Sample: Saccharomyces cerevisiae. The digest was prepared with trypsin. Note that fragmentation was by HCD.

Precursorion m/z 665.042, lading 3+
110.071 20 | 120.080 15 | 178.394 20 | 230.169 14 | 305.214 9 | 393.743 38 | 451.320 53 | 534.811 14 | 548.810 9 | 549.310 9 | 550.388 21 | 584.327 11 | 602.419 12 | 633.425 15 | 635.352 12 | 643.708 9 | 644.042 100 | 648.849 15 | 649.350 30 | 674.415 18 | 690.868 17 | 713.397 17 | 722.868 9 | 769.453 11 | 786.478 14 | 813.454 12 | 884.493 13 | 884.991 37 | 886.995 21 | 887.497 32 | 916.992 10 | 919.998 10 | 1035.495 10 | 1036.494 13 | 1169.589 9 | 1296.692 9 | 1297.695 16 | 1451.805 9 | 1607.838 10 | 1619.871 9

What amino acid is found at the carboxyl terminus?
Lysine (K)

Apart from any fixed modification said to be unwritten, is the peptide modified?
Yes - a TMTpro tag on the N-terminus, oxidation on M9 and a TMTpro tag on K11.

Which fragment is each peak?
y1 +K[TMTpro] = 451.320; y2 +V = 550.388; b4 = 786.478; b4^2+ = 393.743; b6^2+ +YF = 548.810; b7^2+ +A = 584.327; b8 +E = 1296.692; b8^2+ = 648.849; y3-CH4SO = 633.425; b4-NH3 = 769.453; precursor-CH4SO^3+ = 643.708; F immonium = 120.080; intact tag = 305.214; b6^2+ isotope = 549.310

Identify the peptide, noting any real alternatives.
[TMTpro]-RPLDYFAEM[Oxidation]VK[TMTpro]
How sure: 0.99

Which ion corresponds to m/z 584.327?
Peak m/z 584.327 -> b7^2+: the first 7 residues (RPLDYFA), charge 2+.